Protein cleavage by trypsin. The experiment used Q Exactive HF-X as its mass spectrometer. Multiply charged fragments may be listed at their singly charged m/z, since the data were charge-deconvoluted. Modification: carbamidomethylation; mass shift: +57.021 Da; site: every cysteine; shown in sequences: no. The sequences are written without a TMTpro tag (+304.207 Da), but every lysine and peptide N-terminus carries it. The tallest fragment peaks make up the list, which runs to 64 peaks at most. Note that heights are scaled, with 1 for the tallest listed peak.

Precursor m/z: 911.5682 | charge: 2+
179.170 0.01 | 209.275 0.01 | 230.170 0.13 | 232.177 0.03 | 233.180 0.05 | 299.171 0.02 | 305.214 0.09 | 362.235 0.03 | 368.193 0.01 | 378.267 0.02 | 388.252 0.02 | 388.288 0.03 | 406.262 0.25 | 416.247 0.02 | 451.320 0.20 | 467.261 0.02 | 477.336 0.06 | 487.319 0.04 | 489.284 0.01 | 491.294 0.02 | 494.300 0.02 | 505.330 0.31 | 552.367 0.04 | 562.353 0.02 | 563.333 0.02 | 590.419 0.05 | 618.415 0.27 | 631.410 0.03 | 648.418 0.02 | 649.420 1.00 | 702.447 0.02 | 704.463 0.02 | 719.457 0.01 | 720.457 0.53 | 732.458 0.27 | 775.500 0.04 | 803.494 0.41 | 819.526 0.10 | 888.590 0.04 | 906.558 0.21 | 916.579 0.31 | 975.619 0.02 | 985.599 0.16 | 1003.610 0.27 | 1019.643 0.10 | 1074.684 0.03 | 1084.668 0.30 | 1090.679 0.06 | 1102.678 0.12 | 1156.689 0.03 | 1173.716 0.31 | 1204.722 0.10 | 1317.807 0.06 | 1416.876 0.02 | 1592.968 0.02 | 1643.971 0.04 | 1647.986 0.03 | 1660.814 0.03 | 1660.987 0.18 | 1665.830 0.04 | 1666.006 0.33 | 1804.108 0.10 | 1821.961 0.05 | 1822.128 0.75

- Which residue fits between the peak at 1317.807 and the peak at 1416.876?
  The observed gap, 99.069, agrees with the residue mass of valine (V), 99.068.

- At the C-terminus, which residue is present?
  K, lysine.

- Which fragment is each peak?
    451.32 y1+
  552.37 y2+
  649.42 y3+
  720.46 y4+
  819.53 y5+
  906.56 y6+
  1019.64 y7+
  1090.68 y8+
  1204.72 y9+
  1317.81 y10+
  1416.88 y11+
  406.26 b1+
  505.33 b2+
  618.42 b3+
  732.46 b4+
  803.49 b5+
  916.58 b6+
  1003.61 b7+
  1102.68 b8+
  1173.72 b9+
  631.41 y3-H2O+
  702.45 y4-H2O+
  487.32 b2-H2O+
  985.60 b7-H2O+
  1084.67 b8-H2O+
  1156.69 b9-NH3+
  378.27 a1+
  477.34 a2+
  590.42 a3+
  704.46 a4+
  775.50 a5+
  888.59 a6+
  975.62 a7+
  1074.68 a8+
  1822.13 precursor+
  299.17 int INA
  305.21 intact tag

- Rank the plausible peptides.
  1) TVINALSVAPTK (99%)

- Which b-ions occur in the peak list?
  b1, b2, b3, b4, b5, b6, b7, b8 and b9.

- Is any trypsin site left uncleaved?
  No, none.

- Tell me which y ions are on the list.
  y1, y2, y3, y4, y5, y6, y7, y8, y9, y10 and y11.